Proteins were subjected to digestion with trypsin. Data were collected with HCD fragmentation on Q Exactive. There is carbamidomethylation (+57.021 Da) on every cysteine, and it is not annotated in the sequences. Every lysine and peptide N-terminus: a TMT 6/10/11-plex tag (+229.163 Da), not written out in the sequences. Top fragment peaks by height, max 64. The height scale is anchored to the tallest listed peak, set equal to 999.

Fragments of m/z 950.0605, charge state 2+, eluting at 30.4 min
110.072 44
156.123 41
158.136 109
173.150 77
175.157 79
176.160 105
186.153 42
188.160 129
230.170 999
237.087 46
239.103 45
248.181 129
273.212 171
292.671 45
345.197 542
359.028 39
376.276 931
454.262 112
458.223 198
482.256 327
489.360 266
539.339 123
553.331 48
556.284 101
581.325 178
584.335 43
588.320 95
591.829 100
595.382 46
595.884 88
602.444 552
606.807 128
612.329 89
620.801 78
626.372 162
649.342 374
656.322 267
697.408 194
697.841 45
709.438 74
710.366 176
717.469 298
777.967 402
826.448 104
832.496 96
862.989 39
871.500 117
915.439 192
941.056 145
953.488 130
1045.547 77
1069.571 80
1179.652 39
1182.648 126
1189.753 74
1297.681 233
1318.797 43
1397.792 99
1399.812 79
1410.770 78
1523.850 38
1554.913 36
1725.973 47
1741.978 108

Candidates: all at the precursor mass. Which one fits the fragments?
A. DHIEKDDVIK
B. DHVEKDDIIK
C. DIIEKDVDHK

The answer is B.

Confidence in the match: secure
Peaks accounted for: y1 = 376.28 | y2 = 489.36 | y3 = 602.44 | y4 = 717.47 | y5 = 832.50 | y6 = 1189.75 | y6^2+ = 595.38 | y7 = 1318.80 | y8^2+ = 709.44 | y9 = 1554.91 | y9^2+ = 777.97 | b1 = 345.20 | b2 = 482.26 | b3 = 581.33 | b4 = 710.37 | b6 = 1182.65 | b6^2+ = 591.83 | b7 = 1297.68 | b7^2+ = 649.34 | b8 = 1410.77 | b9 = 1523.85 | a2 = 454.26 | a3 = 553.33 | p-18^2+ = 941.06 | KDD internal = 588.32 | immonium H = 110.07 | tag ion = 230.17